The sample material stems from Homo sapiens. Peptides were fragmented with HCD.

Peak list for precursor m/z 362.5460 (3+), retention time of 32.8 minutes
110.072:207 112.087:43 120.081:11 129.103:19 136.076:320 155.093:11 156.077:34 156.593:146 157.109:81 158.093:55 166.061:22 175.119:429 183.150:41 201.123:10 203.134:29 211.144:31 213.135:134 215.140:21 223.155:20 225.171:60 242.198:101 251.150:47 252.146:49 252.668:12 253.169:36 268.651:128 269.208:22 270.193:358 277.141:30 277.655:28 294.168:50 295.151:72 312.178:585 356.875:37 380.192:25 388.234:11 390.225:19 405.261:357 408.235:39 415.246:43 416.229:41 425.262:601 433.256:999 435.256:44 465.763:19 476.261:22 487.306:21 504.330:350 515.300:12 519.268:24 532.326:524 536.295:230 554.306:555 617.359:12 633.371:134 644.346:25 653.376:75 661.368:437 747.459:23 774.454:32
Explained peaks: y(1) (175.119) | y(2) (312.178) | y(2)++ (156.593) | y(3) (425.262) | y(3)++ (213.135) | y(4) (554.306) | y(4)++ (277.655) | y(5) (653.376) | b(2) (270.193) | b(3) (433.256) | b(4) (532.326) | b(5) (661.368) | b(6) (774.454) | y(1)-H2O (157.109) | y(1)-NH3 (158.093) | y(2)-H2O (294.168) | y(2)-NH3 (295.151) | y(3)-NH3 (408.235) | y(4)-H2O (536.295) | y(4)-H2O++ (268.651) | b(2)-NH3 (253.169) | b(3)-H2O (415.246) | b(3)-NH3 (416.229) | b(4)-NH3 (515.300) | b(5)-NH3 (644.346) | a(2) (242.198) | a(3) (405.261) | a(4) (504.330) | a(5) (633.371) | internal LH-CO (223.155) | internal LH (251.150) | internal ELH (380.192) | immonium H (110.072) | immonium R-NH3 (112.087) | immonium Y (136.076)
Likeliest peptide: RLYVELHR
Confidence: firm, 99%
Modifications: none; Formula: C49H80N16O12; Calculated monoisotopic mass: 1084.6142 Da; Bond coverage: 6 of 7; From protein: UBX domain-containing protein 1 (UBXN1, Q04323); Neutral mass: 1084.616 Da; Residues whose order the peaks leave open: R1-L2